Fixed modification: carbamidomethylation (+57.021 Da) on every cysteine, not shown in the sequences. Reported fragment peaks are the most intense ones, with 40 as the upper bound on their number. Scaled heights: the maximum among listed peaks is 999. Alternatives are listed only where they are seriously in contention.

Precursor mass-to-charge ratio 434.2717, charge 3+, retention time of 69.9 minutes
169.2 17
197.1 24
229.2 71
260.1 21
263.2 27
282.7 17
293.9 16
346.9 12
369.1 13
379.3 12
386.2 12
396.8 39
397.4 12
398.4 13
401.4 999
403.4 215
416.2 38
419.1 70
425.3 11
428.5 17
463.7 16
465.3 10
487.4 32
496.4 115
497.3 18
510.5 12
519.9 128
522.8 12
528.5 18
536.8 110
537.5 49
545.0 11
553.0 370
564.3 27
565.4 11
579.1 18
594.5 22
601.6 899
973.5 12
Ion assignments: {"b2": 197.1, "y2": 229.2, "y11(3+)": 401.4, "y7(2+)": 403.4, "b8(2+)": 419.1, "y9-18(2+)": 487.4, "y9(2+) or b5": 496.4, "b10(2+)": 536.8, "y10(2+)": 553.0, "y5": 564.3, "y5 iso1": 565.4, "y11(2+)": 601.6}
Candidates:
  VPLGELKVVHPL	99%
PTMs: none | Chemical formula: C62H105N15O15 | Calculated mass: 1299.7915 Da | Matched intensity: 83% | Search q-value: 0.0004 | Measured neutral mass: 1299.793 Da

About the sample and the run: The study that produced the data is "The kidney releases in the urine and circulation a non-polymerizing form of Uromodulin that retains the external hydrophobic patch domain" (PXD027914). Species of origin: Homo sapiens. For digestion, chymotrypsin was used. Note that fragmentation was by CID. Fragment masses are of low resolution, good to about 0.5 m/z.